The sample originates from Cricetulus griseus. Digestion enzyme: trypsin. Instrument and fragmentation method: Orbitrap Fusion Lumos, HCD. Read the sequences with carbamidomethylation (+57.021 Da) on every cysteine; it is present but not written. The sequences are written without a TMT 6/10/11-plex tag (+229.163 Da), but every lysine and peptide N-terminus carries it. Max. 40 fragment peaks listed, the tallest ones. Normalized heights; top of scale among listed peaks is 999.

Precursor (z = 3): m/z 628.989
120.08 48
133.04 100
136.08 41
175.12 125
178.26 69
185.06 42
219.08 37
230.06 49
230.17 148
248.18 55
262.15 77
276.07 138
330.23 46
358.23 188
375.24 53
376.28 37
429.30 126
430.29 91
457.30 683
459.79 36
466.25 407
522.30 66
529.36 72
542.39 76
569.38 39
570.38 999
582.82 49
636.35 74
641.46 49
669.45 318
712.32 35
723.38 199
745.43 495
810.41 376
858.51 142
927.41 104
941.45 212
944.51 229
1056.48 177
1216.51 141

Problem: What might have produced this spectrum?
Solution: GAVLVCDMSSNFLSR (confidence 0.99)

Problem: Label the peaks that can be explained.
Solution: y1 175.12 | y2 262.15 | y3 375.24 | y4 522.30 | y5 636.35 | y6 723.38 | y7 810.41 | y8 941.45 | y9 1056.48 | y10 1216.51 | b2 358.23 | b3 457.30 | b4 570.38 | b5 669.45 | b7 944.51 | a2 330.23 | a3 429.30 | a4 542.39 | a5 641.46 | int(MS) 219.08 | int(CD) 276.07 | imm. F 120.08 | imm. C(cam) 133.04 | intact tag 230.17

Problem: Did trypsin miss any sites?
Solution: No.